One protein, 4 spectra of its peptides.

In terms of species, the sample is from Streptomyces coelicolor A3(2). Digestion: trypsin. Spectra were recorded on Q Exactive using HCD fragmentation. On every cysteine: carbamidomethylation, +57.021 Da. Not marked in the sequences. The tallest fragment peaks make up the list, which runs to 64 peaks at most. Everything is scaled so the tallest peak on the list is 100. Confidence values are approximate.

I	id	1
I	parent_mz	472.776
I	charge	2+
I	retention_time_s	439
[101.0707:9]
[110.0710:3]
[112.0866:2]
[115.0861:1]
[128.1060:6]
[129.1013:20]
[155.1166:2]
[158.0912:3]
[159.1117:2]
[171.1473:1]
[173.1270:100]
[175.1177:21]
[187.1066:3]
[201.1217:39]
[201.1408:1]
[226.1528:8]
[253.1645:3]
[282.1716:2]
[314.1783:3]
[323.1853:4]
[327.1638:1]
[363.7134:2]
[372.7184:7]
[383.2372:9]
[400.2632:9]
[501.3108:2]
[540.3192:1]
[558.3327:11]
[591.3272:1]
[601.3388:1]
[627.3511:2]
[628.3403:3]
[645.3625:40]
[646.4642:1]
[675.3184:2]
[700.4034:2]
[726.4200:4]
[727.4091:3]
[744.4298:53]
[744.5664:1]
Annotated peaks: 175.12 = y1 | 400.26 = y3 | 501.31 = y4 | 558.33 = y5 | 645.36 = y6 | 323.19 = y6++ | 744.43 = y7 | 372.72 = y7++ | 201.12 = b2 | 158.09 = y1-NH3 | 383.24 = y3-NH3 | 540.32 = y5-H2O | 627.35 = y6-H2O | 628.34 = y6-NH3 | 314.18 = y6-H2O++ | 726.42 = y7-H2O | 727.41 = y7-NH3 | 363.71 = y7-H2O++ | 173.13 = a2 | 159.11 = internal VS-CO | 187.11 = internal VS | 226.15 = internal PK | 112.09 = Imm-R-NH3
Peptide call: TVVSGTPKR
Estimated probability: 0.99
Not ruled out: none

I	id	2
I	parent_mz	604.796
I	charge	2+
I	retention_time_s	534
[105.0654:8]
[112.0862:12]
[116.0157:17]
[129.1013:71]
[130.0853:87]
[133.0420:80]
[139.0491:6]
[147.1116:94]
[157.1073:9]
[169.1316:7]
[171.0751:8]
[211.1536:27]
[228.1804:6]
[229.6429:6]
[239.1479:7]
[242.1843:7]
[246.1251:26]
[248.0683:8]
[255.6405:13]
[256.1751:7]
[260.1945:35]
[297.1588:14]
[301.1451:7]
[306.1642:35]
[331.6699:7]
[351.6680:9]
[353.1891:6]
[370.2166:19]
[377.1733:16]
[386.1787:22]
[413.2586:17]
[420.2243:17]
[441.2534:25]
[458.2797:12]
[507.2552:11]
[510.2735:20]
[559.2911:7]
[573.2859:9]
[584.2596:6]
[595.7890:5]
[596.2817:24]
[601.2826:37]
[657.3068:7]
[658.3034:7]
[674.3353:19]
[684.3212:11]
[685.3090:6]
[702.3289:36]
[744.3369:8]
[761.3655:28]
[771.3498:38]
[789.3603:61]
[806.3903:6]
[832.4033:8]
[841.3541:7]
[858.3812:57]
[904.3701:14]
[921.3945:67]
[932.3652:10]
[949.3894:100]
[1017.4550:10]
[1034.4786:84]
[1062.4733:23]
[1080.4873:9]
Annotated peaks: 147.11 = y1 | 260.19 = y2 | 420.22 = y3 | 507.26 = y4 | 256.18 = b2 | 370.22 = b3 | 441.25 = b4 | 601.28 = b5 | 301.15 = b5++ | 702.33 = b6 | 351.67 = b6++ | 789.36 = b7 | 949.39 = b8 | 1062.47 = b9 | 129.10 = y1-H2O | 130.09 = y1-NH3 | 242.18 = y2-H2O | 239.15 = b2-NH3 | 353.19 = b3-NH3 | 584.26 = b5-NH3 | 684.32 = b6-H2O | 685.31 = b6-NH3 | 771.35 = b7-H2O | 386.18 = b7-H2O++ | 932.37 = b8-NH3 | 228.18 = a2 | 413.26 = a4 | 573.29 = a5 | 674.34 = a6 | 761.37 = a7 | 921.39 = a8 | 1034.48 = a9 | 595.79 = precursor-H2O++ | 596.28 = precursor-NH3++ | 248.07 = internal SC | 112.09 = Imm-R-NH3 | 133.04 = Imm-C(cam)
Peptide call: RVNACTSCIK
Estimated probability: 0.99
Not ruled out: none

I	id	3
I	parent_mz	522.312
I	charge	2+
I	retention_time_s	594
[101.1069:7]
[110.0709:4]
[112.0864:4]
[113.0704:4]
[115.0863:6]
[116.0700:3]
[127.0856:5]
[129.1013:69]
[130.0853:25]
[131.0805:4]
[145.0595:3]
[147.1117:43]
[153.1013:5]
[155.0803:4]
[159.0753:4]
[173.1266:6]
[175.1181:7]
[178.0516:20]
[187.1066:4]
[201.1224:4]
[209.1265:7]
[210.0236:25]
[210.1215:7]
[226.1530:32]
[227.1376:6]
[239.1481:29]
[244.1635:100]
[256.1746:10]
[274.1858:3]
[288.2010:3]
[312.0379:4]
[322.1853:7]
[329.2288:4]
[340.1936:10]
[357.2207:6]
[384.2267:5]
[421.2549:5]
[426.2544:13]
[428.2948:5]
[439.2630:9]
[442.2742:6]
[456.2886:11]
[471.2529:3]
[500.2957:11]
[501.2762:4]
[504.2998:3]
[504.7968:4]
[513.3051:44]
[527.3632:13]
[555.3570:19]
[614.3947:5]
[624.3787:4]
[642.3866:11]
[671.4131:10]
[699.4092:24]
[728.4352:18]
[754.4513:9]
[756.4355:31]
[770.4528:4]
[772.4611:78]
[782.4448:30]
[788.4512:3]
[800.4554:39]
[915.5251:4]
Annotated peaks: 147.11 = y1 | 244.16 = y2 | 788.45 = y8 | 256.17 = b2 | 357.22 = b3 | 456.29 = b4 | 555.36 = b5 | 642.39 = b6 | 699.41 = b7 | 800.46 = b8 | 129.10 = y1-H2O | 130.09 = y1-NH3 | 226.15 = y2-H2O | 227.14 = y2-NH3 | 471.25 = y5-H2O | 239.15 = b2-NH3 | 340.19 = b3-NH3 | 439.26 = b4-NH3 | 624.38 = b6-H2O | 782.44 = b8-H2O | 329.23 = a3 | 428.29 = a4 | 527.36 = a5 | 614.39 = a6 | 671.41 = a7 | 772.46 = a8 | 513.31 = precursor-H2O++ | 131.08 = internal GT-CO | 145.06 = internal SG | 159.08 = internal GT | 173.13 = internal TV-CO | 187.11 = internal VS | 201.12 = internal TV | 101.11 = Imm-K | 112.09 = Imm-R-NH3
Peptide call: VRTVVSGTPK
Estimated probability: 0.99
Not ruled out: none

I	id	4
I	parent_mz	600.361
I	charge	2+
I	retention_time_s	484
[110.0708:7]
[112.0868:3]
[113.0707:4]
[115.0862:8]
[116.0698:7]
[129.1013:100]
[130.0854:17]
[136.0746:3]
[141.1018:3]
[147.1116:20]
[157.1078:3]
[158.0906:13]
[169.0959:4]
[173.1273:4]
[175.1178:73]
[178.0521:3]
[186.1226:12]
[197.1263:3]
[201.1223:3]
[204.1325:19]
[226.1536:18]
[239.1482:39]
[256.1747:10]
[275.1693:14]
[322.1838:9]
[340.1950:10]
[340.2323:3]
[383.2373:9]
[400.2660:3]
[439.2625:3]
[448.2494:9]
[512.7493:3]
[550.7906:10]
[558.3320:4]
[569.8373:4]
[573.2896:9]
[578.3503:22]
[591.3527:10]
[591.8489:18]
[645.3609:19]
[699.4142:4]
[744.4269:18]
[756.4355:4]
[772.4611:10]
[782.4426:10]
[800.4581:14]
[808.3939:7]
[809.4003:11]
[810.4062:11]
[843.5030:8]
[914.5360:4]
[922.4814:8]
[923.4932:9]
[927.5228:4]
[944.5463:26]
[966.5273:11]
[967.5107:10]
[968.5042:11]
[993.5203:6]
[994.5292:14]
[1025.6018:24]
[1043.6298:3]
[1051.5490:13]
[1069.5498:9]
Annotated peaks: 175.12 = y1 | 400.27 = y3 | 558.33 = y5 | 645.36 = y6 | 744.43 = y7 | 843.50 = y8 | 944.55 = y9 | 256.17 = b2 | 699.41 = b7 | 800.46 = b8 | 1025.60 = b10 | 157.11 = y1-H2O | 158.09 = y1-NH3 | 383.24 = y3-NH3 | 927.52 = y9-NH3 | 239.15 = b2-NH3 | 340.20 = b3-NH3 | 439.26 = b4-NH3 | 782.44 = b8-H2O | 772.46 = a8 | 591.35 = precursor-H2O++ | 591.85 = precursor-NH3++ | 173.13 = internal TV-CO | 201.12 = internal TV | 226.15 = internal PK | 112.09 = Imm-R-NH3
Peptide call: VRTVVSGTPKR
Estimated probability: 0.99
Not ruled out: none

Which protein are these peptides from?
Large ribosomal subunit protein bL28A (rpmB1, Q9ZBR5).

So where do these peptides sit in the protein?
VRTVVSGTPK (36-45), VRTVVSGTPKR (36-46), TVVSGTPKR (38-46), RVNACTSCIK (46-55).

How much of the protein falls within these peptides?
The protein has 61 residues and they cover 20 of them (33%).